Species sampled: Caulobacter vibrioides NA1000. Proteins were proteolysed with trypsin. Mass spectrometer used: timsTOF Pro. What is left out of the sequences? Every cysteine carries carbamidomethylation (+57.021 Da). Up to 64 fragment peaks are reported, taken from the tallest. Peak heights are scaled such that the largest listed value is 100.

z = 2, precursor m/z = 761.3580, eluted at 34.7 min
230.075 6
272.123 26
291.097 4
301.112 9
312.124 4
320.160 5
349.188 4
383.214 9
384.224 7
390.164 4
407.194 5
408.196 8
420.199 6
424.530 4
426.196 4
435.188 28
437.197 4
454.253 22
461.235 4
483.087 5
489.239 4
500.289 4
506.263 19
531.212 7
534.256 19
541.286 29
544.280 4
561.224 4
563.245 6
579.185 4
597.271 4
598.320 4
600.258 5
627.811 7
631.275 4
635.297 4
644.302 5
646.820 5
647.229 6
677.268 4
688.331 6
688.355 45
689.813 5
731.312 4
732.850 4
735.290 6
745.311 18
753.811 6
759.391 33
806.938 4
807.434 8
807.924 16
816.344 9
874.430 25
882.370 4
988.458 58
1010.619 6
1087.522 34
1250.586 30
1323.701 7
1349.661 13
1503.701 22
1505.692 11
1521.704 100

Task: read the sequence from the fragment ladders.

Precursor (2+) at m/z 761.3580: neutral mass 1520.701 Da.

Here is the y series, read from the C-terminus and starting from water plus a proton (19.018):
y(n) 383.214: +364.196 = residues not identified by this step
y(n) 454.253: +71.039 = A
y(n) 541.286: +87.033 = S
y(n) 688.355: +147.069 = F
y(n) 759.391: +71.036 = A
y(n) 874.430: +115.039 = D
y(n) 988.458: +114.028 = N
y(n) 1087.522: +99.064 = V
y(n) 1250.586: +163.064 = Y
y(n) 1349.661: +99.075 = V
MH+ - last y ion: 172.05 = a gap (could be D + G, in either order)

Start at 1.007 (a proton) and follow the b series from the N-terminus:
b(n) 272.123: +271.116 = a gap (could be D + R, in either order)
b(n) 435.188: +163.065 = Y
b(n) 534.256: +99.068 = V

Partial sequence: <172.05>VYVNDAFSA<364.196>.

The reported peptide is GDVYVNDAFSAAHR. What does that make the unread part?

GD weighs 172.048, for the gap of 172.05.
AHR weighs 364.197, for the gap of 364.196.
Whole peptide: calculated 1520.701 Da, measured 1520.701.

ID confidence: 99%
Explained peaks:
| m/z | ion |
|---|---|
| 272.12 | b3 |
| 301.11 | internal NDA |
| 383.21 | y3 |
| 407.19 | a4 |
| 435.19 | b4 |
| 454.25 | y4 |
| 506.26 | a5 |
| 534.26 | b5 |
| 541.29 | y5 |
| 631.28 | b6-NH3 |
| 688.36 | y6 |
| 732.85 | y13 2+ |
| 745.31 | b7-H2O |
| 759.39 | y7 |
| 816.34 | b8-H2O |
| 874.43 | y8 |
| 988.46 | y9 |
| 1087.52 | y10 |
| 1250.59 | y11 |
| 1349.66 | y12 |
| 1521.70 | precursor |